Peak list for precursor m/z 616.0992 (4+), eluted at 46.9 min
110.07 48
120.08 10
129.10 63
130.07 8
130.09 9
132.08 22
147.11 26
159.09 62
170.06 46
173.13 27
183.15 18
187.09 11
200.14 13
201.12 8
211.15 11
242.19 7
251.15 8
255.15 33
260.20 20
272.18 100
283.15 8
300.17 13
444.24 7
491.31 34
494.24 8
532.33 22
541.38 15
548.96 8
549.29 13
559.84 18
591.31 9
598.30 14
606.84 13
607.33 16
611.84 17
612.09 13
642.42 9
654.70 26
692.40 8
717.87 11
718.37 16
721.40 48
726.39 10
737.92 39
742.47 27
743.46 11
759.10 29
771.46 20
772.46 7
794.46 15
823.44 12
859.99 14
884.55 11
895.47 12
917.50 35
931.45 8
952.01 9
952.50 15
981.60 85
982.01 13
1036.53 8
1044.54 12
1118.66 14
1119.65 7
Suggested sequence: WISLKDMINEIHPLETPAILK 0.99
Molecular formula: C114H185N27O31S
Protein's organism: Methanococcus maripaludis
Neutral mass: 2460.368 Da
Order not fixed by the main ion series: N9-I11, P17-I19
Interpreted peaks: 147.11 y1; 260.20 y2; 541.38 y5; 642.42 y6; 771.46 y7; 884.55 y8; 981.60 y9; 491.31 y9²⁺; 1118.66 y10; 559.84 y10²⁺; 737.92 y13²⁺; 794.46 y14²⁺; 859.99 y15²⁺; 917.50 y16²⁺; 654.70 y17³⁺; 692.40 y18³⁺; 721.40 y19³⁺; 759.10 y20³⁺; 300.17 b2; 129.10 y1-H2O; 130.09 y1-NH3; 242.19 y2-H2O; 726.39 b6-NH3; 952.01 b16-H2O²⁺; 1036.53 b18-NH3²⁺; 272.18 a2; 611.84 parent-NH3⁴⁺; 173.13 int IS-CO; 183.15 int PL-CO; 201.12 int IS; 211.15 int PL; 251.15 int IH; 494.24 int NEIH; 110.07 H immonium; 159.09 W immonium; 612.09 parent-NH3⁴⁺+i; 952.50 b16-H2O²⁺+i

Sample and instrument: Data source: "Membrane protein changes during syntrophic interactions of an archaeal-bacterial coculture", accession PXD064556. The study's record names Nitratidesulfovibrio vulgaris str. Hildenborough and Methanococcus maripaludis S2. Recorded for this sample: material: whole cells; medium: CCMA medium, anaerobic, 37 °C; time: stationary phase. enzyme=trypsin. Run on Orbitrap Exploris 480, fragmented with HCD.